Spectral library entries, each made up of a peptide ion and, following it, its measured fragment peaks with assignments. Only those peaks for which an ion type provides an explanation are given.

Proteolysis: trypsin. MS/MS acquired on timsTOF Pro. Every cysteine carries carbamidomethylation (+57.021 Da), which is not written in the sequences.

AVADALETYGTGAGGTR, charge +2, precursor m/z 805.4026
357.179	14	b4
400.223	13	a5
428.215	30	b5
513.303	14	a6
518.269	34	y6
541.297	37	b6
619.315	28	y7
670.337	28	b7
676.339	81	y8
720.342	13	y15++
753.379	18	b8-H2O
771.398	30	b8
839.403	55	y9
916.450	28	b9-H2O
934.461	19	b9
940.456	100	y10
1069.497	85	y11
1182.589	41	y12
1368.647	32	y14
Estimated confidence: 99%

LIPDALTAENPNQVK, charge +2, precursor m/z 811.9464
284.127	3	int(PDA)
397.210	4	int(IPDA)
498.260	2	int(PDALT)
510.293	3	b5
569.297	2	int(PDALTA)
585.335	5	y5
623.378	3	b6
724.428	2	b7
795.461	1	b8
828.425	5	y7
899.462	6	y8
1000.511	9	y9
1038.557	1	b10
1113.595	2	y10
1184.641	1	y11
1378.705	6	y13-H2O
1396.713	100	y13
1509.798	3	y14
Estimated confidence: 99%

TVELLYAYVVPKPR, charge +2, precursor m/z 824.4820
330.161	14	b3
383.240	16	y3-NH3
443.250	27	b4
497.317	28	y4
556.337	47	b5
596.387	32	y5
719.395	17	b6
858.518	100	y7
929.549	69	y8
953.503	19	b8
1092.618	51	y9
1447.838	89	y12
Estimated confidence: 99%

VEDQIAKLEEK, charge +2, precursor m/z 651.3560
344.150	4	b3
355.127	2	int(EDQ-H2O)
357.180	2	int(DQI)
373.139	5	int(EDQ)
387.189	2	y3-H2O
405.198	2	y3
442.269	2	int(AKLE)
472.206	9	b4
486.221	3	int(EDQI)
518.284	9	y4
646.381	10	y5
656.329	3	b6
699.402	3	y6-H2O
717.416	32	y6
830.501	18	y7
897.511	3	b8
941.536	8	y8-NH3
958.561	10	y8
1026.551	6	b9
1056.562	4	y9-NH3
1073.587	30	y9
1184.624	7	y10-H2O
1202.628	27	y10
1301.700	100	precursor
Estimated confidence: 99%